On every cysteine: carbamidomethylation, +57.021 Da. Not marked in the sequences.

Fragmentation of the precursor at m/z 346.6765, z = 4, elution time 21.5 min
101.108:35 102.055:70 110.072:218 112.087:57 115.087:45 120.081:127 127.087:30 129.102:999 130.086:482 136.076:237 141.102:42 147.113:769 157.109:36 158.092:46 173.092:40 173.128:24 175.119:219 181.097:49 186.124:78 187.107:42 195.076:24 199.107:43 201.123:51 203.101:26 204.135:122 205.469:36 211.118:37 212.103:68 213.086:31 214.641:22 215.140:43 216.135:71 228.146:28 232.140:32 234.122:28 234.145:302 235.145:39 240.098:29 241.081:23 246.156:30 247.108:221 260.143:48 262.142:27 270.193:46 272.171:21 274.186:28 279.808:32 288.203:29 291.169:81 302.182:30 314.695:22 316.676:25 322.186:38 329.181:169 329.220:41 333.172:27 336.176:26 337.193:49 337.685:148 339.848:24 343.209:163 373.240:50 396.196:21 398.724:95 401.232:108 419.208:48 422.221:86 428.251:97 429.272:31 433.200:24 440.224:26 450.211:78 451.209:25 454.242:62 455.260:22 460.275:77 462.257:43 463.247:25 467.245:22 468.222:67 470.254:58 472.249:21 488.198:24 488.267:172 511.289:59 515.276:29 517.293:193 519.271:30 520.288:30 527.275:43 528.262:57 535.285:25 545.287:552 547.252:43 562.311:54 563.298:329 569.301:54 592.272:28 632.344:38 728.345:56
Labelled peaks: 147.11 = y1 +K | 234.15 = y2 +S | 422.22 = y4 +ST | 519.27 = y5 +P | 260.14 = y5^2 | 228.15 = b2 +AR | 728.35 = b6 | 433.20 = b7^2 +H | 129.10 = y1-H2O | 130.09 = y1-NH3 | 216.14 = y2-H2O | 203.10 = y4-NH3^2 | 211.12 = b2-NH3 | 101.11 = imm K | 102.06 = imm E | 110.07 = imm H | 112.09 = imm R-NH3 | 120.08 = imm F
Possible peptides:
1) ARHFSEHPSTSK	strong
Modifications: none
Theoretical neutral mass: 1382.6691 Da
Error: +5.6 ppm
From protein: 17S U2 SnRNP complex component HTATSF1 (HTATSF1, O43719)
Observed mass: 1382.677 Da

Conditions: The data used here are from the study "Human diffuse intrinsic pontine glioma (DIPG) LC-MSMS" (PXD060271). The sample was taken from Homo sapiens. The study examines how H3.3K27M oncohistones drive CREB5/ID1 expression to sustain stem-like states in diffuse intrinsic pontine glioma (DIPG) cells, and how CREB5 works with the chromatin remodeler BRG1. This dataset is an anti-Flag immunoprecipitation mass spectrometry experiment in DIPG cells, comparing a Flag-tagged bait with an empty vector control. Sample details: material: cells; extract: anti-Flag immunoprecipitation. Proteolysis was carried out with trypsin. The instrument in this experiment was Q Exactive HF; ions were fragmented by HCD.